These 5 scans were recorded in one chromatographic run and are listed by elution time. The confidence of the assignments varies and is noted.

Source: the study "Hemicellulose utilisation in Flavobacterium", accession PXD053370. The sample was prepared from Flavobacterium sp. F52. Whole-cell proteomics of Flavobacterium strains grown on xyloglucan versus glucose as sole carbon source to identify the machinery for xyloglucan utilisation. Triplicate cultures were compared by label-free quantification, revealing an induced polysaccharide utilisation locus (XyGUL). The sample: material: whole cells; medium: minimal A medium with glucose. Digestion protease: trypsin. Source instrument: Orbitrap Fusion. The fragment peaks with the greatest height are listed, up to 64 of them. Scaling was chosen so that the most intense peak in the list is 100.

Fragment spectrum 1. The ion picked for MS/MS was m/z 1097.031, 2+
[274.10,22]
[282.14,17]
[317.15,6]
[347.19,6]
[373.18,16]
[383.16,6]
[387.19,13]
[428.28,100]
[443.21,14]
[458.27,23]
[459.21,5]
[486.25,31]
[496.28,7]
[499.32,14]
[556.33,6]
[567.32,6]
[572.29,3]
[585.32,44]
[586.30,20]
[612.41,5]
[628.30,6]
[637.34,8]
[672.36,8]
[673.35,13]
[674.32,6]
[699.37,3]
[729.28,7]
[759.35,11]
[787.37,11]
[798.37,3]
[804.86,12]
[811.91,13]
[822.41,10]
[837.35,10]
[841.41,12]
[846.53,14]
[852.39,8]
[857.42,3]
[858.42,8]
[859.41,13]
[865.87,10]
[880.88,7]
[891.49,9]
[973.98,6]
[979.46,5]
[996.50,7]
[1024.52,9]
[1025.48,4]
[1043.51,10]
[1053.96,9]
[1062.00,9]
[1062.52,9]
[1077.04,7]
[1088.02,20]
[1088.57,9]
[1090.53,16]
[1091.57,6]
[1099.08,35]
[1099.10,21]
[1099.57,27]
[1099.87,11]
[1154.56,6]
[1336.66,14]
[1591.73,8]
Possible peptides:
- ASDLVVSN[+0.9840]ASC[+57.0215]TTNC[+57.0215]LAPLAK (0.95)
Protein match: Glyceraldehyde-3-phosphate dehydrogenase (gapA, A0A1G5HCQ8)
Order not shown by the fragments: A1-D3, S10-C11, T12-C15, P18-K21
Annotation:
428.28: y4
499.32: y5
612.41: y6
1088.57: y10
804.86: y15 2+
274.10: b3
387.19: b4
486.25: b5
585.32: b6
672.36: b7
787.37: b8
858.42: b9
1591.73: y15-NH3
567.32: b6-H2O
1088.02: parent-H2O 2+

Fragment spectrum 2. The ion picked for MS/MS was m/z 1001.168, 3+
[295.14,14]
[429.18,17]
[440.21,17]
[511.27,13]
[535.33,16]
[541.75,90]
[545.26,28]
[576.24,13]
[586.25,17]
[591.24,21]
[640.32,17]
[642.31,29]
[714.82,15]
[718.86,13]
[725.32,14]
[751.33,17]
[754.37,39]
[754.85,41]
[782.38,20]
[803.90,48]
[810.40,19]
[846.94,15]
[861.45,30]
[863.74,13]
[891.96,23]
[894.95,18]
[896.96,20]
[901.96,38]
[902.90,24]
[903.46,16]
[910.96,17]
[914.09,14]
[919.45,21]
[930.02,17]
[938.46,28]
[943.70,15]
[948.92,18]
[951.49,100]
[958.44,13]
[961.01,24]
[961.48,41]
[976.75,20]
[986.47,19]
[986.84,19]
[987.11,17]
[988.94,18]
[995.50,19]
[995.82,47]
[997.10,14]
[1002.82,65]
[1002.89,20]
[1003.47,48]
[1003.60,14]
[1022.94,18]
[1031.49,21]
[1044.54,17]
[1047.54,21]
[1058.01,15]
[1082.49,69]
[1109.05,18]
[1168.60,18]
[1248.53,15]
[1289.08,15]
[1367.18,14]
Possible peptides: none found

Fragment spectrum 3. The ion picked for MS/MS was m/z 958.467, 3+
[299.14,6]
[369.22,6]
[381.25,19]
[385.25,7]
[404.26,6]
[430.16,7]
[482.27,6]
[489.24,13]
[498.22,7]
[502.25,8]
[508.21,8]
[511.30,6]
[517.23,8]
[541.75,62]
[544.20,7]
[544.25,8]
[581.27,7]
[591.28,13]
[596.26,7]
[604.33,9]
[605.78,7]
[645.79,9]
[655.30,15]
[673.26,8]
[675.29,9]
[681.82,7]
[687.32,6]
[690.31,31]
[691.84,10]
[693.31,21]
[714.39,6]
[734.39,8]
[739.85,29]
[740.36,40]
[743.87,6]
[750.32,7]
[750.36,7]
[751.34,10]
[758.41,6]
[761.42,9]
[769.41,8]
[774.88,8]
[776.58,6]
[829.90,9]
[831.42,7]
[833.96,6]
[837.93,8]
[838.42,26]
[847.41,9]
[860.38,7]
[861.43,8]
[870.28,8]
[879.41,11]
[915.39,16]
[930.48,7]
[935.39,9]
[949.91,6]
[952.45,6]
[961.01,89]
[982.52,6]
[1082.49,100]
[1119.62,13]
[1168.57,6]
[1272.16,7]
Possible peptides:
- TAEDYLGQTVTEAVITVPAYFN[+0.9840]DAQR (0.55)
Annotation:
489.24: y4
751.34: y6
1082.49: y9
541.75: y9 2+
591.28: y10 2+
693.31: b6
750.32: b7
774.88: y14-NH3 2+
675.29: b6-H2O
860.38: b8-H2O
952.45: parent-H2O 3+
430.16: internal-N[+0.9840]DAQ

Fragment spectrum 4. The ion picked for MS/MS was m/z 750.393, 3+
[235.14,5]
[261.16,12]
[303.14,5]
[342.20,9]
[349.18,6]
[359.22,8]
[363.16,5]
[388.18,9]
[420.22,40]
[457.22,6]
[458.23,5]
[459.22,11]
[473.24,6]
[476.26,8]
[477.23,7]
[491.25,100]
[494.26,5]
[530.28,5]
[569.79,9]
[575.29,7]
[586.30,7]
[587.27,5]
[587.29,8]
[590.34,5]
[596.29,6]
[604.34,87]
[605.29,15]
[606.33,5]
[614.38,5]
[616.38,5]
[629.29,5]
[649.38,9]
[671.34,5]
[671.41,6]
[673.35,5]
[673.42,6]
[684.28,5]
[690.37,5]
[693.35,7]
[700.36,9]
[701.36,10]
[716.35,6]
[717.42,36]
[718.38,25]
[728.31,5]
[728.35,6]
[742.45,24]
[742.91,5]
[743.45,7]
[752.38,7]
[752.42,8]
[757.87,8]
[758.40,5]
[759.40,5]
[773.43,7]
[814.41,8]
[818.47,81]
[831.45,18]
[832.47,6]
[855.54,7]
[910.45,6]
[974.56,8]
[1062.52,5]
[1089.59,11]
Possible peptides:
- EIYAQLIDDVN[+0.9840]GVTLLAASSR (0.90)
Order not shown by the fragments: E1-A4, D8-V10, G12-V13, S19-R21
Annotation:
349.18: y3
420.22: y4
491.25: y5
604.34: y6
717.42: y7
359.22: y7 2+
818.47: y8
974.56: y10
1089.59: y11
477.23: b4
605.29: b5
718.38: b6
831.45: b7
473.24: y5-H2O
388.18: b3-H2O
459.22: b4-H2O
587.29: b5-H2O
700.36: b6-H2O
342.20: internal-LID
363.16: internal-YAQ

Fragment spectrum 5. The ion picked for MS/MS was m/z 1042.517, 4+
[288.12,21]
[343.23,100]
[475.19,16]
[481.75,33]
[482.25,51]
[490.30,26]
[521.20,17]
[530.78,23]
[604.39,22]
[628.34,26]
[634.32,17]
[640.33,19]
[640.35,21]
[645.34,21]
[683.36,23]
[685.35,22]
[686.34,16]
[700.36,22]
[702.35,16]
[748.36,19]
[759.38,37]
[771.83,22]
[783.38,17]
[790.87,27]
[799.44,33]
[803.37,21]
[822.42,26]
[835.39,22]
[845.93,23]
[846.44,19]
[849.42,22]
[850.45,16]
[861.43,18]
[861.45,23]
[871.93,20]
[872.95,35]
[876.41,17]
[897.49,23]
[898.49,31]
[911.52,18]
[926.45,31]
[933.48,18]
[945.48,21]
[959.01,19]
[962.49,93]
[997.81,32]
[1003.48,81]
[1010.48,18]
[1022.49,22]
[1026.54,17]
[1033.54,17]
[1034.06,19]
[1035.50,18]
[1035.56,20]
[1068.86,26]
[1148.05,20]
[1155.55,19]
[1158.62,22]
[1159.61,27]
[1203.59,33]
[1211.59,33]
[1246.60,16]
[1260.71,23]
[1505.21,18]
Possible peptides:
- YVGGVSANTLPVPMMNIIN[+0.9840]GGSHSDAPIAFQEFM[+15.9949]IFPVK via the M+1 peak (0.80)
- YVGGVSANTLPVPMMNIINGGSHSDAPIAFQEFM[+15.9949]IFPVK via the M+2 peak (0.05)
The extra dalton could be deamidation or an isotope peak.
Protein match: Enolase (eno, A0A1G5J9T9)
Annotation, taking the likeliest candidate:
343.23: y3
490.30: y4
897.49: y7
1026.54: y8
1211.59: y22 2+
1003.48: y27 3+
1068.86: y29 3+
634.32: b7
748.36: b8
849.42: b9
962.49: b10
1158.62: b12
945.48: b10-NH3
700.36: internal-PMMNII
898.49: y7 iso1